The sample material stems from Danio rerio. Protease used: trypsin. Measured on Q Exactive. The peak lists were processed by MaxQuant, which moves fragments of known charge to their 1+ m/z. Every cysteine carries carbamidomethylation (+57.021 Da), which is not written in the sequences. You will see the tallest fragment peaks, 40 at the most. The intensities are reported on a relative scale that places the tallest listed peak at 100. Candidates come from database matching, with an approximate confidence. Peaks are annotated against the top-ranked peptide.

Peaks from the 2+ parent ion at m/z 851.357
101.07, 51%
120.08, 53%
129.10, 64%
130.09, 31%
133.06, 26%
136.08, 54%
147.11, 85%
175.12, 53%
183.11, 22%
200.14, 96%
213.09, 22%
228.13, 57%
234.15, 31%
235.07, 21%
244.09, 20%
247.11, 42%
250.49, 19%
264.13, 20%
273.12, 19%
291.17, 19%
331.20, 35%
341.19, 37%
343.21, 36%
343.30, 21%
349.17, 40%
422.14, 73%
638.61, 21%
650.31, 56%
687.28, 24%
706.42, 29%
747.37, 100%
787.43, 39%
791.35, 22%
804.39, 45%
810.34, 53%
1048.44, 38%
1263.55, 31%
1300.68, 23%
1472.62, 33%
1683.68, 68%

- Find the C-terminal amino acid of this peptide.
  That is lysine (K).

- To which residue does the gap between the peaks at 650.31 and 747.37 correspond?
  Measured gap 97.06 versus residue mass 97.05: a match to proline (P).

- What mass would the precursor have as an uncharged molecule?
  1700.699 Da = 2 × (m/z − 1.00728).

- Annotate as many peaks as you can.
  y1: 147.11
y2: 234.15
y3: 349.17
y6: 650.31
y7: 747.37
y8: 804.39
y12: 1263.55
y1-H2O: 129.10
y1-NH3: 130.09
b3-NH3: 422.14
a1: 101.07
a2: 264.13
int M(ox)S: 235.07
int QD: 244.09
imm F: 120.08
imm Y: 136.08

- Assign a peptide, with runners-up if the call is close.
  QYM(ox)SQDEGPPGFDSK - 99%

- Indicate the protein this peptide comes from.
  Dehydrogenase/reductase (SDR family) member 1 (dhrs1, Q6GQN9), residues 201 to 215.

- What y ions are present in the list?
  y1, y2, y3, y6, y7, y8 and y12.

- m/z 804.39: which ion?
  m/z 804.39, ion y8, the last 8 residues (GPPGFDSK), charge 1+.